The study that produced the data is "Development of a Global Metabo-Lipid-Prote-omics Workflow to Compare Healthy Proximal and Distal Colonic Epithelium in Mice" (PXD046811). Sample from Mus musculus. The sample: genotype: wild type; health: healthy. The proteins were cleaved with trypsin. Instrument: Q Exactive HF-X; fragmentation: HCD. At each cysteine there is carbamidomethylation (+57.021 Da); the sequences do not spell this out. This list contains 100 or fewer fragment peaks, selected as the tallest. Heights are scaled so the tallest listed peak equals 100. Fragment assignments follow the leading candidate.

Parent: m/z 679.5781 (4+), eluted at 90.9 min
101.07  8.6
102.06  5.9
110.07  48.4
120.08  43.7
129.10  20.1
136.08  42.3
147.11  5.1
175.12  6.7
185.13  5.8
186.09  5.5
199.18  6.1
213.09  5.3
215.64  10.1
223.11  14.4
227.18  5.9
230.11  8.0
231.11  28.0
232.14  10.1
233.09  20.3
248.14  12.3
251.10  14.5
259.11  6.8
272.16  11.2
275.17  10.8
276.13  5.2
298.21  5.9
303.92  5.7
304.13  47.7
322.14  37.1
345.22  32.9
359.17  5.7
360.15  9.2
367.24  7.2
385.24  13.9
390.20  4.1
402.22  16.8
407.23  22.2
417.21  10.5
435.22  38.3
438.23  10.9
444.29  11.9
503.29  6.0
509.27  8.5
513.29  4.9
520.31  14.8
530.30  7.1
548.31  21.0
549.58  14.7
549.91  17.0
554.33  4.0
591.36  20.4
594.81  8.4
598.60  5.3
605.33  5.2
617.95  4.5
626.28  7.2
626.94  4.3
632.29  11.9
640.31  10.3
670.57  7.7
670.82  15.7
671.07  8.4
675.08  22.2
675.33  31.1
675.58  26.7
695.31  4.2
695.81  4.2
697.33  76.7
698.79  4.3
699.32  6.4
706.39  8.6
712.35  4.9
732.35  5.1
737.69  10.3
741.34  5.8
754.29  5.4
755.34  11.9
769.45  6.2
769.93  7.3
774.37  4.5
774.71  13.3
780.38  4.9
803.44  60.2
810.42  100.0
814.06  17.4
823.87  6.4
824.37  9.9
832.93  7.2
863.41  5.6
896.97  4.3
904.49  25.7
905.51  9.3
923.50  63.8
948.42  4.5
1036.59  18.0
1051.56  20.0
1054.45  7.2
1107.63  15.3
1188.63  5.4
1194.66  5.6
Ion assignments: y1 +R at 175.12 | y2 +G at 232.14 | y3 +L at 345.22 | y4 +V at 444.29 | y5 +F at 591.36 | y6 +D at 706.39 | y7 +P at 803.44 | y7^2+ at 402.22 | y8 +T at 904.49 | y9 +F at 1051.56 | y10 +H at 1188.63 | y10^2+ at 594.81 | y14^2+ at 832.93 | y15^2+ +K at 896.97 | y18^3+ +CEE at 737.69 | y19^3+ +Q at 780.38 | y20^3+ +T at 814.06 | b2 +QF at 276.13 | b2-NH3 at 259.11 | b3-H2O at 359.17 | b3-NH3 at 360.15 | b11-H2O^2+ at 698.79 | b12-H2O^2+ at 755.34 | b13-H2O^2+ at 823.87 | b13-NH3^2+ at 824.37 | b15-NH3^2+ at 948.42 | b17-NH3^2+ at 1054.45 | a1 at 101.07 | a2 at 248.14 | prec-H2O^4+ at 675.08 | prec-NH3^4+ at 675.33 | imm E at 102.06 | imm H at 110.07 | imm F at 120.08 | imm Y at 136.08 | prec-NH3^4+ isotope at 675.58
Leading candidate: QFTQCEEKAEYIHFTPDFVLGR, probability 0.99
Error: +1.3 ppm
Explained intensity: 39%
Bond coverage: 15 of 21
Residues whose order the peaks leave open: Q1-F2, C5-E7, A9-I12
Looks chimeric with: YSALIIGMAYGAK (2+, m/z 679.36): y1 at 147.11 | b2 at 251.10 | y3 at 275.17 | b3 at 322.14 | b4 at 435.22 | y4 at 438.23 | y5 at 509.27 | b5 at 548.31 | y6 at 640.31 | y7 at 697.33 | y8 at 810.42 | y9 at 923.50 | y10 at 1036.59 | y11 at 1107.63 | y12 at 1194.66